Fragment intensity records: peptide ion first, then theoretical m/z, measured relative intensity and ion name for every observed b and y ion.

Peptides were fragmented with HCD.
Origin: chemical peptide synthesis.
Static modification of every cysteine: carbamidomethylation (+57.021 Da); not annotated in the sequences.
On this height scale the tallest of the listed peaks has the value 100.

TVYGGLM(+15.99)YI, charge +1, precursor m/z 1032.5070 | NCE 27
442.2006/89.0 = y3,
555.2847/22.0 = y4,
591.3137/33.0 = b6,
669.3276/24.0 = y6,
738.3491/39.0 = b7,
832.3909/100.0 = y7,
901.4124/42.0 = b8

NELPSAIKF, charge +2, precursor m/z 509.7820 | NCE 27
166.0863/4.0 = y1,
244.0928/72.0 = b2,
294.1812/18.0 = y2,
331.6972/17.0 = y6++,
357.1768/41.0 = b3,
388.2393/4.0 = y7++,
407.2653/4.0 = y3,
478.3024/2.0 = y4,
565.3344/4.0 = y5,
612.2988/2.0 = b6,
662.3872/100.0 = y6,
725.3828/3.0 = b7,
775.4713/31.0 = y7,
904.5139/2.0 = y8

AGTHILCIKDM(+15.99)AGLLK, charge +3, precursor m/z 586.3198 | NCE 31
147.1128/100.0 = y1,
230.1135/5.9 = b3,
260.1969/35.3 = y2,
367.1725/35.3 = b4,
446.2520/11.8 = y8++,
480.2565/35.3 = b5,
582.8094/23.5 = y10++,
593.3406/29.4 = b6,
639.3514/64.7 = y11++,
692.8392/23.5 = b13++,
695.8935/41.2 = y12++,
749.3812/29.4 = b14++,
753.3712/35.3 = b7,
763.4019/41.2 = y7,
764.4229/41.2 = y13++,
866.4553/29.4 = b8,
891.4968/17.7 = y8

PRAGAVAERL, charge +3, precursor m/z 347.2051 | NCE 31
132.1019/2.0 = y1,
191.6135/4.0 = b4++,
227.1321/4.0 = b5++,
244.6450/2.0 = y4++,
254.1611/6.0 = b2,
288.2030/11.0 = y2,
382.2197/20.0 = b4,
417.2456/27.0 = y3,
453.2568/100.0 = b5,
471.7776/2.0 = y9++,
488.2827/94.0 = y4,
552.3253/9.0 = b6,
587.3511/8.0 = y5

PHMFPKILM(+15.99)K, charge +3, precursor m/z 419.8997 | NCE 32
147.1128/49.0 = y1,
235.1190/100.0 = b2,
260.6618/2.0 = y4++,
294.1482/33.0 = y2,
366.1594/26.0 = b3,
369.6914/4.0 = b6++,
373.2357/22.0 = y6++,
407.2323/33.0 = y3,
426.2335/6.0 = b7++,
446.7699/2.0 = y7++,
482.7755/2.0 = b8++,
512.2901/4.0 = y8++,
513.2278/20.0 = b4,
520.3163/24.0 = y4,
580.8196/14.0 = y9++,
610.2806/9.0 = b5,
648.4113/9.0 = y5,
738.3755/9.0 = b6,
745.4641/20.0 = y6,
892.5325/8.0 = y7

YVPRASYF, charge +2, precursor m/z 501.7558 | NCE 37
166.0863/12.0 = y1,
263.1390/4.0 = b2,
329.1496/1.0 = y2,
643.3198/2.0 = y5,
674.3621/3.0 = b6,
740.3726/100.0 = y6,
837.4254/2.0 = b7,
839.4410/2.0 = y7

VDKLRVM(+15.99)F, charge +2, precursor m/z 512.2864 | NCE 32
166.0863/23.0 = y1,
215.1026/21.0 = b2,
313.1216/11.0 = y2,
343.1976/4.0 = b3,
405.2387/71.0 = y6++,
412.1901/5.0 = y3,
429.7469/16.0 = b7++,
456.2816/10.0 = b4,
462.7522/81.0 = y7++,
568.2912/39.0 = y4,
612.3828/18.0 = b5,
681.3752/100.0 = y5,
711.4512/11.0 = b6,
809.4702/65.0 = y6,
858.4866/5.0 = b7,
924.4971/61.0 = y7